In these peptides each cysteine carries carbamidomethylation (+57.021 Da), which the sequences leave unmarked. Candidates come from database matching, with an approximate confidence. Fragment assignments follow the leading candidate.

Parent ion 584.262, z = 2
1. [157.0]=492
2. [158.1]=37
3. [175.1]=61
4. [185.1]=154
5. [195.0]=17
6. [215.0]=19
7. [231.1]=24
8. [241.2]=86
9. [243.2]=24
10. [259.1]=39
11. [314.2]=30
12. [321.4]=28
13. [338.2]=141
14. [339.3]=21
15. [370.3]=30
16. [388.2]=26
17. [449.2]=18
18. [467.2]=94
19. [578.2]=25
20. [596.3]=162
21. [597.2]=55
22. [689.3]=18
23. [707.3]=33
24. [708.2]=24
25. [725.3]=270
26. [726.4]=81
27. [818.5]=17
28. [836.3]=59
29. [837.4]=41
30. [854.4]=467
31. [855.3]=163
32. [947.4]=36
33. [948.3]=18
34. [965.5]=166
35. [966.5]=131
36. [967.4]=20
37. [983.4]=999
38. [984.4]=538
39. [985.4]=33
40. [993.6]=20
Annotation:
ion	m/z
y7	983.4
y7 M+1	984.4
a2 or y1-H2O	157.0
y6	854.4
y5	725.3
y7-H2O or a8	965.5
y6 M+1	855.3
y4	596.3
b2	185.1
y2	338.2
y3	467.2
y5 M+1	726.4
y1	175.1
y6-H2O	836.3
y4 M+1	597.2
y6-H2O M+1	837.4
y5-H2O	707.3
b3	314.2
y4-H2O	578.2
Likeliest peptide: AIEEEEEYR, probability 99%
Modifications: none; Elemental formula: C49H74N12O21; Matched intensity: 85%; Bonds covered: 7 of 8; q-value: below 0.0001; Precursor neutral mass: 1166.509 Da; Residues the ladder does not order: A1-I2

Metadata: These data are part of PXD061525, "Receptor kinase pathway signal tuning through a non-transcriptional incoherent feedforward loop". Taxonomy: Arabidopsis thaliana. Sample details: treatment: CLE45 peptide; material: roots; dose: 20 nM; time: 3 h treatment; extract: anti-GFP immunoprecipitate, gel lane 15-250 kDa. The protease here was trypsin. Recorded on Orbitrap Fusion. Fragment masses are of low resolution, good to about 0.5 m/z.